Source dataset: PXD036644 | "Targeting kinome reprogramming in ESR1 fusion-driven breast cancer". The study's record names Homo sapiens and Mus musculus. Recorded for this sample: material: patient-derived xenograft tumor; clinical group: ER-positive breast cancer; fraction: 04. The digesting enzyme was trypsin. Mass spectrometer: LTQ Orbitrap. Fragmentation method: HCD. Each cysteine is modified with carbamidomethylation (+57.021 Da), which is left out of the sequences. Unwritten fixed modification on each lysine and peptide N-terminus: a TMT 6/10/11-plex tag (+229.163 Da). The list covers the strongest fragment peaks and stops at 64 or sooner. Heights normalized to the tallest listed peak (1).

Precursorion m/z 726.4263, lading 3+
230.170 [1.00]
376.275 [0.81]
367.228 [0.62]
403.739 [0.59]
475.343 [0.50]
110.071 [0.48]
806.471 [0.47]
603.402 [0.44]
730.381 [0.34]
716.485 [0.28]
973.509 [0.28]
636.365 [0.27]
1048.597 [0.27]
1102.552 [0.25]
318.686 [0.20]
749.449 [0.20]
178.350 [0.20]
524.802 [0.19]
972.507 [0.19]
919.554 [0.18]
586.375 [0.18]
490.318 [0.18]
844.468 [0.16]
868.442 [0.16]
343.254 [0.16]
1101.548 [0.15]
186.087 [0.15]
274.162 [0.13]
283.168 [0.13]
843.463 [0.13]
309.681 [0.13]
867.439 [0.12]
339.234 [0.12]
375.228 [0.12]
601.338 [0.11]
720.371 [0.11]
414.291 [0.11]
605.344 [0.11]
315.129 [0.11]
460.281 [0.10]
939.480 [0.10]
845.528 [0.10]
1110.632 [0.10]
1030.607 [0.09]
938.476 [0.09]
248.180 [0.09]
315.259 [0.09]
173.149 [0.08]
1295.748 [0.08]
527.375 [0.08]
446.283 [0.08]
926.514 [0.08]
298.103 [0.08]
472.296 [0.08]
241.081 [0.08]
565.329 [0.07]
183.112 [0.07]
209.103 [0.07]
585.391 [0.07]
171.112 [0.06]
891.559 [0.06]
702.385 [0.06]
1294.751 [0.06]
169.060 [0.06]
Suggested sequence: HPTALGLEVGQEIQVK
Estimated confidence: 0.99
Other candidates: -
PTMs: only the fixed ones
Share of listed intensity explained: 66%
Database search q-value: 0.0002
Observed mass: 2176.257 Da
Residues the ladder does not order: P2-T3, G10-Q11
Fragment ions:
376.28  y1
475.34  y2
603.40  y3
716.49  y4
845.53  y5
1030.61  y7
367.23  b1
565.33  b3
283.17  b3(2+)
636.37  b4
318.69  b4(2+)
749.45  b5
375.23  b5(2+)
806.47  b6
403.74  b6(2+)
919.55  b7
460.28  b7(2+)
1048.60  b8
524.80  b8(2+)
585.39  y3-H2O
586.38  y3-NH3
274.16  b3-H2O(2+)
309.68  b4-H2O(2+)
339.23  a1
891.56  a7
171.11  internal-LG
186.09  internal-GQ
315.13  internal-GQE
110.07  immonium H
230.17  whole tag